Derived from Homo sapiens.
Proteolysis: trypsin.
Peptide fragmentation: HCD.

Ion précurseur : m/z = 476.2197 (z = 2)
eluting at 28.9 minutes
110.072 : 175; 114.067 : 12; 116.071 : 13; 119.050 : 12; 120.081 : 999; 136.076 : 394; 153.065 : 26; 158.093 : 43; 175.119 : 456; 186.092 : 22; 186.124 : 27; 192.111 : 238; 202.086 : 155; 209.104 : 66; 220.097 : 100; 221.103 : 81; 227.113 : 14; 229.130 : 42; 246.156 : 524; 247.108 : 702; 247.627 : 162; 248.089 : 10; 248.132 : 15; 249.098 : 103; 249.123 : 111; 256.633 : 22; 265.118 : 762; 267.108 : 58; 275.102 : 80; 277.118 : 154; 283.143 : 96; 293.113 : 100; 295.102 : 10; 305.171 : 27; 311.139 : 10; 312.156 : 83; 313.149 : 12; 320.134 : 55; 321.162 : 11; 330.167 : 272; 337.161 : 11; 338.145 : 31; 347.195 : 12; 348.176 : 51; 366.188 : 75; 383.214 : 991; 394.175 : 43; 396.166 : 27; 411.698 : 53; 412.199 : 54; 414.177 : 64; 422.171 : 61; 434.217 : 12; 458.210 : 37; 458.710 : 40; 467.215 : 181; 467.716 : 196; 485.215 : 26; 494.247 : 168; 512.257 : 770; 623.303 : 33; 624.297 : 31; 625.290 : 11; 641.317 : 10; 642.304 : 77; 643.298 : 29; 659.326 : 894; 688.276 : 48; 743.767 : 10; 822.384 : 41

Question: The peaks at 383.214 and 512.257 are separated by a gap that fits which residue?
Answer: They sit 129.043 apart, and that matches glutamine (Q) with deamidation (residue mass 129.043).

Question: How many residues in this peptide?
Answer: 7 residues in total.

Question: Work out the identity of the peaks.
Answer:
| m/z | ion |
|---|---|
| 175.119 | y1+ |
| 246.156 | y2+ |
| 383.214 | y3+ |
| 512.257 | y4+ |
| 256.633 | y4++ |
| 659.326 | y5+ |
| 330.167 | y5++ |
| 822.384 | y6+ |
| 411.698 | y6++ |
| 293.113 | b2+ |
| 158.093 | y1-NH3+ |
| 229.130 | y2-NH3+ |
| 366.188 | y3-NH3+ |
| 494.247 | y4-H2O+ |
| 642.304 | y5-NH3+ |
| 275.102 | b2-H2O+ |
| 422.171 | b3-H2O+ |
| 688.276 | b5-H2O+ |
| 265.118 | a2+ |
| 467.215 | precursor-H2O++ |
| 209.104 | int(HA) |
| 249.123 | int(FQ[+0.9840]-CO) |
| 267.108 | int(Q[+0.9840]H) |
| 277.118 | int(FQ[+0.9840]) |
| 283.143 | int(YF-CO) |
| 311.139 | int(YF) |
| 338.145 | int(Q[+0.9840]HA) |
| 414.177 | int(FQ[+0.9840]H) |
| 485.215 | int(FQ[+0.9840]HA) |
| 110.072 | immonium H |
| 120.081 | immonium F |
| 136.076 | immonium Y |
| 412.199 | y6++ M+1 |
| 467.716 | precursor-H2O++ M+1 |

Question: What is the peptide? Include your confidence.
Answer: {"EYFQ[+0.9840]HAR": "near certain"}

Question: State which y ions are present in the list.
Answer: y1, y2, y3, y4, y5 and y6.

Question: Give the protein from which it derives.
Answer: Phytanoyl-CoA hydroxylase-interacting protein (PHYHIP, Q92561), residues 147 to 153.

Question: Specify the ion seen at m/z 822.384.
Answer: m/z 822.384 corresponds to y6+, i.e. the last 6 residues (YFQHAR), charge 1+.

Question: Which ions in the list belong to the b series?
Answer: b2.